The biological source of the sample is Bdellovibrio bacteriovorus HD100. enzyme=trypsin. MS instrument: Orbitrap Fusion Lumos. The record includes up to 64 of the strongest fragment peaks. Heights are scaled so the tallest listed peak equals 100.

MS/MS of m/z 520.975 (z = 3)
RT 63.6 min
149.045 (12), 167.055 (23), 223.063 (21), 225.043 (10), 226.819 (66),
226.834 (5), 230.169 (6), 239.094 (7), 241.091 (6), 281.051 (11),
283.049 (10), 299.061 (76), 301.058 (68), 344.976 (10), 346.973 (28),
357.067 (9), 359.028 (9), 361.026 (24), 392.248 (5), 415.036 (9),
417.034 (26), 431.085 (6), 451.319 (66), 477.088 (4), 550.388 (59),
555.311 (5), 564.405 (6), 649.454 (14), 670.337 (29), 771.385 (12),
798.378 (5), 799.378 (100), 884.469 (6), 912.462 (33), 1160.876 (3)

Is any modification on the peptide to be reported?
Yes, namely a TMTpro tag on the N-terminus and a TMTpro tag on K8.

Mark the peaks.
y1 (451.319), y2 (550.388), y3 (649.454), b1 (392.248), b2 (555.311), b3 (670.337), b4 (799.378), b5 (912.462), a4 (771.385), a5 (884.469)

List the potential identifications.
  (+304.21)-SYDEIVVK(+304.21) (99%)

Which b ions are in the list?
b1, b2, b3, b4 and b5.

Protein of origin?
Uncharacterized protein (Bd0173, Q6MRB7), residues 712 to 719.

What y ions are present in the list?
y1, y2 and y3.